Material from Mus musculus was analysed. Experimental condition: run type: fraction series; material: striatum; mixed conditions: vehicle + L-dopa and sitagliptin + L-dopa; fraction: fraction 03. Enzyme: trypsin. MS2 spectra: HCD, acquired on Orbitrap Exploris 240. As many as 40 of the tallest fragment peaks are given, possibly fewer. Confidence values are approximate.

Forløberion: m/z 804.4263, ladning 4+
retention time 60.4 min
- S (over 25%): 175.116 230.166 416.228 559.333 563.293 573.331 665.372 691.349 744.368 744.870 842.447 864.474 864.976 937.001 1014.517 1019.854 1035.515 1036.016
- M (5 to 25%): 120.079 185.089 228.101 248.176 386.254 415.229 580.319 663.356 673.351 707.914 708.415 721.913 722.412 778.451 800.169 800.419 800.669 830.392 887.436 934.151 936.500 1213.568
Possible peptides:
#1 [TMT6plex]-GEFQPK[TMT6plex]PSILGDSGISGQEREQLAGR | 90%
Modified residues: a TMT 6/10/11-plex tag on the N-terminus and a TMT 6/10/11-plex tag on K6; Elemental formula: C133[13C]8H230N38[15N]2O45; Backbone bonds with an ion: 12 of 25; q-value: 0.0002; Order not shown by the fragments: G1-E2, P5-K6, P7-S8, G11-D12, S13-G14, I15-E19, E21-G25
Peak labels: y1 = 175.12, y6 = 673.35, y7^2 = 415.23, y14^2 = 744.37, y16^2 = 830.39, y20^2 = 1035.52, b2 = 416.23, b3 = 563.29, b4 = 691.35, b6^2 = 573.33, b8^2 = 665.37, b9^2 = 721.91, b10^2 = 778.45, b12^2 = 864.47, b14^2 = 936.50, y11-17 = 1213.57, a4 = 663.36, prec-17^4 = 800.17, int(PS) = 185.09, imm(F) = 120.08, whole tag = 230.17, b9^2 M+1 = 722.41, y14^2 M+1 = 744.87, prec-17^4 M+1 = 800.42, prec-17^4 M+2 = 800.67, b12^2 M+1 = 864.98, b14^2 M+1 = 937.00